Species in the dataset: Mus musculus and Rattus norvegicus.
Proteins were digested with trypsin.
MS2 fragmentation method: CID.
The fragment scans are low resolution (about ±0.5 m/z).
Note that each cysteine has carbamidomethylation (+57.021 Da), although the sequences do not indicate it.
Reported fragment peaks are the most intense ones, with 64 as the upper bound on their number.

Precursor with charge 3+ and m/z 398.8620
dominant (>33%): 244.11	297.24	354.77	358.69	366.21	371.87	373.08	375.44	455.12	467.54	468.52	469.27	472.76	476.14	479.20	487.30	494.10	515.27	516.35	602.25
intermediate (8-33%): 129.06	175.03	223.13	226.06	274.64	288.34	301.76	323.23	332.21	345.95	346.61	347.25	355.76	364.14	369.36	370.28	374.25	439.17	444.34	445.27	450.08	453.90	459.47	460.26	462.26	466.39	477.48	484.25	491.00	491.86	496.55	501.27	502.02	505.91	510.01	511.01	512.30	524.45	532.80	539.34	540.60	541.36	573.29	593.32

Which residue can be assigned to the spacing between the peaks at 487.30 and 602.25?
The gap amounts to 114.95; the matching residue is aspartate (D) at residue mass 115.03.

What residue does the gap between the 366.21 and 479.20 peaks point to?
Observed 112.99, residue mass 113.08, matched to leucine or isoleucine (L/I).

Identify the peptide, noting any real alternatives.
1. IHDINDNEPK [99%]

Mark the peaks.
129.06 is y1-H2O; 223.13 is a2; 244.11 is y2; 297.24 is b5^2; 301.76 is y5^2; 354.77 is b6^2; 358.69 is y6^2; 366.21 is b3; 472.76 is y8^2; 476.14 is b8^2; 479.20 is b4; 487.30 is y4; 593.32 is b5; 602.25 is y5